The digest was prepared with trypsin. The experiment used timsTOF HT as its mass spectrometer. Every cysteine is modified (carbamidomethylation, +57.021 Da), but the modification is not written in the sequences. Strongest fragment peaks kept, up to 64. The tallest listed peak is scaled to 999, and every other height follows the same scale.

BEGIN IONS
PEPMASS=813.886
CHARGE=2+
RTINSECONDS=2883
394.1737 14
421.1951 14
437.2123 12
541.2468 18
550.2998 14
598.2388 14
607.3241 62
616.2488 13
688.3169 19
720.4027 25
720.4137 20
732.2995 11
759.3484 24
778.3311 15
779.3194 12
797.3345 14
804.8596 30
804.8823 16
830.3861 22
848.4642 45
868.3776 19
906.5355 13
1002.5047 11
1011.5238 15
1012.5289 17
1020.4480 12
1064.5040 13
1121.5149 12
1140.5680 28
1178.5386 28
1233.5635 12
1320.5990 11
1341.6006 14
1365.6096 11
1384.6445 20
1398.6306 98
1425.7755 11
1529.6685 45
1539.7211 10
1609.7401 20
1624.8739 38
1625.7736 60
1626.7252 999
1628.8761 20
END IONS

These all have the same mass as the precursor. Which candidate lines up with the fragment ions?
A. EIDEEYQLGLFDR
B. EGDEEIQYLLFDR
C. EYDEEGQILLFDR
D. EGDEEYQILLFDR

A = EIDEEYQLGLFDR. Matched fragment ions of the b and y series: 11 for A, 2 for B, 2 for C and 2 for D.

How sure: 99%
Interpreted peaks: 437.2123 y3, 550.2998 y4, 607.3241 y5, 720.4027 y6, 848.4642 y7, 1011.5238 y8, 1140.5680 y9, 1384.6445 y11, 616.2488 b5, 779.3194 b6, 1020.4480 b8, 598.2388 b5-H2O, 1320.5990 b11-NH3, 804.8823 p-H2O^2, 1012.5289 y8 isotope